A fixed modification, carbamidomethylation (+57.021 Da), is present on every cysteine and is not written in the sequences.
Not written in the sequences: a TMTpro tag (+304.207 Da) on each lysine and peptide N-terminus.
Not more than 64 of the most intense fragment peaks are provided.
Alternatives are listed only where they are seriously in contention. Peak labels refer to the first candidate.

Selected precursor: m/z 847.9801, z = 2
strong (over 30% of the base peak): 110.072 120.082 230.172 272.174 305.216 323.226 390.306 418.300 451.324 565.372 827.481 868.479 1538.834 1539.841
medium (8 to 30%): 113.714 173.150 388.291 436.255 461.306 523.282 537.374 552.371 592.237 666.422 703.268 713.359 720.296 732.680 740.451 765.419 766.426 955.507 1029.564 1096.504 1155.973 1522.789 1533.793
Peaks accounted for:
451.324 y1+
552.371 y2+
740.451 y4+
827.481 y5+
418.300 b1+
565.372 b2+
666.422 b3+
868.479 b5+
955.507 b6+
390.306 a1+
537.374 a2+
120.082 imm F
305.216 tag ion
Top candidate: LFTSDSSTTK
Probability: 99%
Next best: -
Theoretical neutral mass: 1693.9384 Da | Error: +4.3 ppm | Cleavages seen: 7 of 9 | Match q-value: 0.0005 | Protein: Cell division cycle protein 27 homolog (Cdc27, A2A6Q5) | Residues: 382-391 | Protein's organism: Mus musculus | Neutral mass: 1693.946 Da | Stretches of unproven order: S4-D5, S7-T8

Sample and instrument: The analysed material came from Mus musculus. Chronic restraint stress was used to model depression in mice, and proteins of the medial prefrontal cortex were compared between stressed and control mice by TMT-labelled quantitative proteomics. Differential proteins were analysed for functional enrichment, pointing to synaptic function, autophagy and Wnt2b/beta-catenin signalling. Conditions of this sample: material: medial prefrontal cortex. Digestion of the proteins employed trypsin. The mass spectrometer used for acquisition was Orbitrap Fusion Lumos.